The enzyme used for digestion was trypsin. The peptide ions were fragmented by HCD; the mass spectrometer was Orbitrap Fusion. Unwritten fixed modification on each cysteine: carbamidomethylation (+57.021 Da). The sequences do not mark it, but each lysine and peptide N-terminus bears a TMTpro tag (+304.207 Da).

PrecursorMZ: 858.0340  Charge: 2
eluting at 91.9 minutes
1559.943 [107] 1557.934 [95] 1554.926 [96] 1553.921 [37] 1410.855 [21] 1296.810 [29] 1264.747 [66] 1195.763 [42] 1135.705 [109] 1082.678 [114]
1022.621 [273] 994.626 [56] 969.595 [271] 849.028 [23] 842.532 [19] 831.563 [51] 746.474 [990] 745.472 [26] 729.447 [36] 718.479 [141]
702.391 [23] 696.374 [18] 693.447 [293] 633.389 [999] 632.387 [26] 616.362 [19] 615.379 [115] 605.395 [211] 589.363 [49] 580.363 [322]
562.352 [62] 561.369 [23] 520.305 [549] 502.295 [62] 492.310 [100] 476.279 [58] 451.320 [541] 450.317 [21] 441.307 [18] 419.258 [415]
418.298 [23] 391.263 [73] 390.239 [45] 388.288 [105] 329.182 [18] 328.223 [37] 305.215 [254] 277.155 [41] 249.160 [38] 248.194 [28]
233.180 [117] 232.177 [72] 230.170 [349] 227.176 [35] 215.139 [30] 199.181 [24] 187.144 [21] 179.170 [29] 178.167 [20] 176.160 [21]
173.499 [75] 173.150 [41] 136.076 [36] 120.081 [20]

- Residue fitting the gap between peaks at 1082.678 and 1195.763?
  A difference of 113.085 is observed; it matches leucine or isoleucine (L/I), residue mass 113.084.

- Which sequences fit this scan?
  NTLIIYLEK
Certainty: high, 99%
Other candidates: none in contention

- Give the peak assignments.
  136.08 = Imm-Y | 187.14 = internal TL-28 | 199.18 = internal LI-28 | 215.14 = internal TL | 227.18 = internal LI | 249.16 = internal IY-28 | 277.16 = internal IY | 305.22 = cleaved tag | 328.22 = internal TLI | 390.24 = internal IIY | 391.26 = a(1) | 419.26 = b(1) | 441.31 = internal TLII | 451.32 = y(1) | 492.31 = a(2) | 502.30 = b(2)-18 | 520.31 = b(2) | 562.35 = y(2)-18 | 580.36 = y(2) | 605.40 = a(3) | 615.38 = b(3)-18 | 616.36 = b(3)-17 | 633.39 = b(3) | 693.45 = y(3) | 718.48 = a(4) | 729.45 = b(4)-17 | 746.47 = b(4) | 842.53 = b(5)-17 | 849.03 = parent-18(2+) | 969.60 = y(5) | 994.63 = a(6) | 1022.62 = b(6) | 1082.68 = y(6) | 1135.71 = b(7) | 1195.76 = y(7) | 1264.75 = b(8) | 1296.81 = y(8)

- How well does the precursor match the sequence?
  The m/z should be 858.0336 in theory, so the error is +0.5 ppm.

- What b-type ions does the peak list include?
  b1, b2, b3, b4, b6, b7 and b8.

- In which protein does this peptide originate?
  Complement C3 (C3, P01026), residues 1442 to 1450.